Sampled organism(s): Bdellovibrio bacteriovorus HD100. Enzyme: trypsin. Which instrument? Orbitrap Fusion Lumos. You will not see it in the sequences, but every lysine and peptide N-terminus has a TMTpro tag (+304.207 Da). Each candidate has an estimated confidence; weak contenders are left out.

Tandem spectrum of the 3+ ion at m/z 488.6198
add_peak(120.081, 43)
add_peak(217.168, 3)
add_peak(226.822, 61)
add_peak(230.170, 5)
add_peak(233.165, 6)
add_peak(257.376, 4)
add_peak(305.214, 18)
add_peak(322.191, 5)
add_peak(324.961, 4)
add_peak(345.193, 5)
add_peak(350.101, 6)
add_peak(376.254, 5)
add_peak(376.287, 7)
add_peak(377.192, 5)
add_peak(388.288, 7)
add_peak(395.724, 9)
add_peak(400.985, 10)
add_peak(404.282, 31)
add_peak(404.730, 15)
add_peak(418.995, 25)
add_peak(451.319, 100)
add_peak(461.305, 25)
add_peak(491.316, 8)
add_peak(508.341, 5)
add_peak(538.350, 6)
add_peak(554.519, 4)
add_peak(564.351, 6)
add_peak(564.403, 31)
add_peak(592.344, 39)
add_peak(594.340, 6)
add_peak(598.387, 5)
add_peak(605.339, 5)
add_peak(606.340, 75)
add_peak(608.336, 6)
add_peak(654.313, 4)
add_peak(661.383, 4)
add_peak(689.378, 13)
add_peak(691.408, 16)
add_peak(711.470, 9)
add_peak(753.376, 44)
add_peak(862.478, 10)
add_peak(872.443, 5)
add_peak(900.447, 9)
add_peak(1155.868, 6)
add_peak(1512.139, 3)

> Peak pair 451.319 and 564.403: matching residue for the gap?
Gap 113.084: leucine or isoleucine (L/I), residue mass 113.084.

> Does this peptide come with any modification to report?
Yes, it bears oxidation on M4.

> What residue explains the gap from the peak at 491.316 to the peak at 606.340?
The distance between the peaks is 115.024, which fits the residue mass of aspartate (D), 115.027.

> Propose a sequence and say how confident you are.
VSDM[Oxidation]FLK
Confidence in the match: confident, 99%
Competing matches: none close

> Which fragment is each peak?
451.32 -> y1, 564.40 -> y2, 711.47 -> y3, 404.28 -> b1, 491.32 -> b2, 606.34 -> b3, 753.38 -> b4, 900.45 -> b5, 689.38 -> b4-CH4SO, 376.29 -> a1, 872.44 -> a5, 350.10 -> SDM[Oxidation] internal, 120.08 -> imm(F), 305.21 -> tag ion

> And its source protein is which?
Carboxyl-terminal protease (ctpA, Q6MRC0), residues 251 to 257.

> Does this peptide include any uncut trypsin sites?
There are none.